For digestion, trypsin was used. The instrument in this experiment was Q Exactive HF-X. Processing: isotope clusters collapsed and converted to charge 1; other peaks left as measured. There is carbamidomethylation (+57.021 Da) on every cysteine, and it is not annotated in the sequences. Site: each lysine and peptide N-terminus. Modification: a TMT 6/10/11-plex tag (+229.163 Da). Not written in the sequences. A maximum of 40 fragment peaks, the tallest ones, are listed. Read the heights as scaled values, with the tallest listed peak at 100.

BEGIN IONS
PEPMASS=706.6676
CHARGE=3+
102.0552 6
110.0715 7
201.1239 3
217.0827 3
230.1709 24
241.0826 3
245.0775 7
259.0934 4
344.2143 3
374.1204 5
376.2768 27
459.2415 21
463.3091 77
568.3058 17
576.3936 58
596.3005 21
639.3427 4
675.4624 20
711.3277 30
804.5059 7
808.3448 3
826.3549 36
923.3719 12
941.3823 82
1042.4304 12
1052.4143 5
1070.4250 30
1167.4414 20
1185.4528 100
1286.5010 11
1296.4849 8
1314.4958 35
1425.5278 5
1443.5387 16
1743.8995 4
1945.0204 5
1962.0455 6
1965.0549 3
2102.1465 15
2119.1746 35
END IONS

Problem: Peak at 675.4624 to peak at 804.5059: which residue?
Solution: The step is 129.0435; glutamate (E) has residue mass 129.0426 and matches it.

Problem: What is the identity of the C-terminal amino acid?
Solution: K, lysine.

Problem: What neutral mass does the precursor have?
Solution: 2116.981 Da, the result of (m/z minus 1.00728) times 3.

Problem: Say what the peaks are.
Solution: {"376.2768": "y1+", "463.3091": "y2+", "576.3936": "y3+", "675.4624": "y4+", "804.5059": "y5+", "344.2143": "b1+", "459.2415": "b2+", "596.3005": "b3+", "711.3277": "b4+", "826.3549": "b5+", "941.3823": "b6+", "1070.4250": "b7+", "1185.4528": "b8+", "1314.4958": "b9+", "1443.5387": "b10+", "808.3448": "b5-H2O+", "923.3719": "b6-H2O+", "1052.4143": "b7-H2O+", "1167.4414": "b8-H2O+", "1296.4849": "b9-H2O+", "1425.5278": "b10-H2O+", "568.3058": "a3+", "1042.4304": "a7+", "1286.5010": "a9+", "201.1239": "int. IS", "217.0827": "int. DE-CO", "241.0826": "int. EE-H2O", "245.0775": "int. DE", "259.0934": "int. EE", "374.1204": "int. EDE", "102.0552": "Imm-E", "110.0715": "Imm-H", "230.1709": "cleaved tag"}

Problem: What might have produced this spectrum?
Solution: NDHDDDEDEEVISK, firm

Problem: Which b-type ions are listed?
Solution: b1, b2, b3, b4, b5, b6, b7, b8, b9 and b10.